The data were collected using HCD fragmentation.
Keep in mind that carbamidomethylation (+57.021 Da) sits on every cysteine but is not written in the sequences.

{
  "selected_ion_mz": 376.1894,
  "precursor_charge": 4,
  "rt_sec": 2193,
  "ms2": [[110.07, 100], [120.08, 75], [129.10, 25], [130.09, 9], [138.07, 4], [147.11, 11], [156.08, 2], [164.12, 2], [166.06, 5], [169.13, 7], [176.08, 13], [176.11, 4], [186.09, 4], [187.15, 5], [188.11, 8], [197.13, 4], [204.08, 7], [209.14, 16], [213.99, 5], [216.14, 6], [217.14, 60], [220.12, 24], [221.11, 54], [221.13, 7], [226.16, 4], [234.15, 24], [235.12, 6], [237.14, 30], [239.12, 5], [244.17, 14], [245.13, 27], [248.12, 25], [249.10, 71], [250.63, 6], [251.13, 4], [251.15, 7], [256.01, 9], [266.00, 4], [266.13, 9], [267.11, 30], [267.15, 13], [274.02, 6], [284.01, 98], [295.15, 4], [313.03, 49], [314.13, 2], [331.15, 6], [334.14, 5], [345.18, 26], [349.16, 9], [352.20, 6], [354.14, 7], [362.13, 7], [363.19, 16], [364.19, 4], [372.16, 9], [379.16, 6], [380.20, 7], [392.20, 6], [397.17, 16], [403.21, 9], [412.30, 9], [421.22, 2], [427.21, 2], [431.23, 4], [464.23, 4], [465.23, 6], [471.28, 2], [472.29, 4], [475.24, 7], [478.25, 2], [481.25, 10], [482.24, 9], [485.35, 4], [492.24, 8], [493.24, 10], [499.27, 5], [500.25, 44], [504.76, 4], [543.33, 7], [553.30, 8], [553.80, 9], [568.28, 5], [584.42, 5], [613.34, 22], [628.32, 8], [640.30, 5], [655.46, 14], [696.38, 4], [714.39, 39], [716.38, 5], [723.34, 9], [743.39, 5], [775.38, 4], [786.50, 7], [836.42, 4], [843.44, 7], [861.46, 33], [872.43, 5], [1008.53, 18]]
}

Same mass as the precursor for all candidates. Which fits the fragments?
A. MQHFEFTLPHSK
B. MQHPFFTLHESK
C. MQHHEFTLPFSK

Answer B: MQHPFFTLHESK. A count of matched b and y ions gives 4 for A, 13 for B and 4 for C.

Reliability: firm, 99%
Matched peaks:
- y1 +K, 147.11
- y2 +S, 234.15
- y3 +E, 363.19
- y4 +H, 500.25
- y4²⁺, 250.63
- y5 +L, 613.34
- y6 +T, 714.39
- y7 +F, 861.46
- y7²⁺, 431.23
- y8 +F, 1008.53
- y8²⁺, 504.76
- y9²⁺ +P, 553.30
- b3 +MQH, 397.17
- y1-H2O, 129.10
- y1-NH3, 130.09
- y2-H2O, 216.14
- y3-H2O, 345.18
- y4-H2O, 482.24
- y6-H2O, 696.38
- y7-H2O, 843.44
- b3-H2O, 379.16
- b8-NH3²⁺, 493.24
- internal TLH, 352.20
- internal HES, 354.14
- internal LHE, 380.20
- internal PFF, 392.20
- internal TLHE, 481.25
- internal FTLH, 499.27
- internal PFFTLH, 743.39
- imm. H, 110.07
- imm. F, 120.08
- y9²⁺ M+1, 553.80